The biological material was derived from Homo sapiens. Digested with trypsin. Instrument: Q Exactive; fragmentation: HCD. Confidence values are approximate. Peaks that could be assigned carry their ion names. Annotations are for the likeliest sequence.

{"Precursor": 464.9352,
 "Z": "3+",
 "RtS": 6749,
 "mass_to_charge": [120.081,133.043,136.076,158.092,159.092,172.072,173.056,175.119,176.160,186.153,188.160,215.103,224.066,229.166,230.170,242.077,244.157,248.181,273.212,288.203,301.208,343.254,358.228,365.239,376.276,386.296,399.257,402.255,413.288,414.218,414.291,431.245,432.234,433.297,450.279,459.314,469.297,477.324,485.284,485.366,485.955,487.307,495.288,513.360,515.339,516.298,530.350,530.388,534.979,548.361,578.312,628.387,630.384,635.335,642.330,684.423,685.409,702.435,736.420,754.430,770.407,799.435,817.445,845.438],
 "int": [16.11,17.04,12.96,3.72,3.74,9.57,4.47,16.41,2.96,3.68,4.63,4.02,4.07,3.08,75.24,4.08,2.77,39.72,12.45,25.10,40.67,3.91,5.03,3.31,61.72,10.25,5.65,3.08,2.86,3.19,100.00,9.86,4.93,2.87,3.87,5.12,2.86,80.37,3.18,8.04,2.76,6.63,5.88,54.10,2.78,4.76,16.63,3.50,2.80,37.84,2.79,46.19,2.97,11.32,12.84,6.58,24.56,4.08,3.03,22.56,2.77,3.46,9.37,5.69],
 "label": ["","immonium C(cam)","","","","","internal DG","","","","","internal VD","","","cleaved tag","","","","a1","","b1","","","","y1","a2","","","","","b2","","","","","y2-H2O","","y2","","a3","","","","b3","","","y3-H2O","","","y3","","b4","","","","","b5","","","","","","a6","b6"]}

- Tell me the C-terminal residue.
  The residue is lysine (K).

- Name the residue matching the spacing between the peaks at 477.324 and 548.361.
  The gap amounts to 71.037; the matching residue is alanine (A) at residue mass 71.037.

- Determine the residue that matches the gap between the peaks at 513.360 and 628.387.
  Observed difference: 115.027. Matching residue: aspartate (D). Residue mass: 115.027.

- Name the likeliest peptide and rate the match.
  [+229.1629]-ALVDGC[+57.0215]ATK[+229.1629]
Confidence: 99%

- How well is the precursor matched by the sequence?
  The m/z calculates to 464.9356, so the error is -0.8 ppm.

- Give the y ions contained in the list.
  y1, y2 and y3.